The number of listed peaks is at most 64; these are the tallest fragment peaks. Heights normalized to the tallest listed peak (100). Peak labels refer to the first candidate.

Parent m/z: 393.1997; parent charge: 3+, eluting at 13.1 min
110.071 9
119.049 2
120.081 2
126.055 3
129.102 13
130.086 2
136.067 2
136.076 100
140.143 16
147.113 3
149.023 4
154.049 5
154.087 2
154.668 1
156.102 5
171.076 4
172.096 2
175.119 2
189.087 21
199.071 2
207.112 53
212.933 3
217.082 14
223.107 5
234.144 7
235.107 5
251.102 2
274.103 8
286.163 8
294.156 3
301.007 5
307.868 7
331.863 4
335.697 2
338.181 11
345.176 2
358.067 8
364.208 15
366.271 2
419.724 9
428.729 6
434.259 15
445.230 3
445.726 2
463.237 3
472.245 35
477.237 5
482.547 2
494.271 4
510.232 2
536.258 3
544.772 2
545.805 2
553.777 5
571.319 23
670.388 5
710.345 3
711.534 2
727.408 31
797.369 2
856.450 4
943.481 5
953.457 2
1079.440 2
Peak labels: 110.071 -> H immonium, 129.102 -> y1-H2O, 130.086 -> y1-NH3, 136.076 -> Y immonium, 147.113 -> y1, 189.087 -> int SE-CO, 199.071 -> int SE-H2O, 207.112 -> a2, 217.082 -> int SE, 223.107 -> int YS-CO, 234.144 -> y2, 235.107 -> b2, 251.102 -> int YS, 274.103 -> int SEG, 286.163 -> y4++, 294.156 -> int GVH, 335.697 -> y5++, 338.181 -> int HK(lac), 364.208 -> y6++, 419.724 -> y7-H2O++, 428.729 -> y7++, 434.259 -> y3, 463.237 -> y8-H2O++, 472.245 -> y8++, 494.271 -> int GVHK(lac), 544.772 -> y9-H2O++, 553.777 -> y9++, 571.319 -> y4, 670.388 -> y5, 727.408 -> y6, 856.450 -> y7, 943.481 -> y8
Matches: {"AYSEGVHK(lac)SK": "good, 90%"}
Molecular formula: C51H80N14O18
Calculated monoisotopic mass: 1176.5775 Da
Precursor error: -0.2 ppm
Share of listed intensity explained: 80%
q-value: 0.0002
Source protein: Citrate synthase (LOC113204726, A0A6J1S3K9)
Location: 186-195
Residues whose order the peaks leave open: none

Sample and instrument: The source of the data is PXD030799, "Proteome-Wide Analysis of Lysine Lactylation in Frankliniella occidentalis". The biological material was derived from Frankliniella sp. BIOUG14947-G11. Conditions of this sample: material: whole insect; extract: anti-lactyllysine immunoaffinity enrichment. Enzymatic digestion was performed using trypsin. Tandem mass spectra were obtained on Q Exactive HF by means of HCD fragmentation.